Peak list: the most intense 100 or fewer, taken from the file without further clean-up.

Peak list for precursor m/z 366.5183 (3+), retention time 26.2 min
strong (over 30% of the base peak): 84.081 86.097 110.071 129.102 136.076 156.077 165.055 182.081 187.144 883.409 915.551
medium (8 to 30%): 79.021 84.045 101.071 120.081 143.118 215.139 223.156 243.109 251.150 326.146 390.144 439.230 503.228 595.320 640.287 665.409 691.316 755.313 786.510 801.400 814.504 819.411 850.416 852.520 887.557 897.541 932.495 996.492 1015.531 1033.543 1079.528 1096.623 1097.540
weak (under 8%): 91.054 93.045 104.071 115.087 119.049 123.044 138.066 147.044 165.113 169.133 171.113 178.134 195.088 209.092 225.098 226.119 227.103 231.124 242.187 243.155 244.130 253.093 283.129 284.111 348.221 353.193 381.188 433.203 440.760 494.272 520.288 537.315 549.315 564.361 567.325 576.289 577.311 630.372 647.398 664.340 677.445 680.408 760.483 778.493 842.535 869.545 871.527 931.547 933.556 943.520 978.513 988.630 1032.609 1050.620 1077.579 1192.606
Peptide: TLKDHIM(ox)SH (0.99)
Formula: C46H76N14O15S
Mass error: -0.4 ppm
Share of listed intensity explained: 47%
Bond coverage: 8 of 8
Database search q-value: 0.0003
Protein's organism: Homo sapiens
Precursor neutral mass: 1096.533 Da
Order not fixed by the main ion series: none
Annotated peaks: 187.144 a2 | 110.071 immonium H | 86.097 immonium L/I | 156.077 y1 | 84.081 immonium K-NH3 | 883.409 y7 | 819.411 y7-CH4SO | 996.492 y8 | 640.287 y5 | 326.146 y3-CH4SO | 755.313 y6 | 932.495 y8-CH4SO | 1097.540 p | 390.144 y3 | 595.320 b5 | 243.109 y2 | 503.228 y4 | 691.316 y6-CH4SO | 439.230 y4-CH4SO | 215.139 b2 | 576.289 y5-CH4SO | 225.098 y2-H2O | 567.325 a5 | 433.203 y7-H2O 2+ | 494.272 internal-LKDH | 381.188 internal-KDH | 577.311 b5-H2O | 138.066 y1-H2O

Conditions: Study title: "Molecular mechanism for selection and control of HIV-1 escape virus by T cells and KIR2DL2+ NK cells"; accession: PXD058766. Species listed for the study: Homo sapiens and Human immunodeficiency virus 1. Recorded for this sample: strain: CD4.221-C*12:02; material: B lymphoblastoid cells; treatment: HIV-1 NL4-3 PolV472A infection; genotype: virus Pol V472A mutant; time: 3 days post infection; extract: HLA class I peptides (W6/32 immunoprecipitation); fraction: even fraction pool. The peptides were measured without protease digestion. Acquired on Q Exactive HF.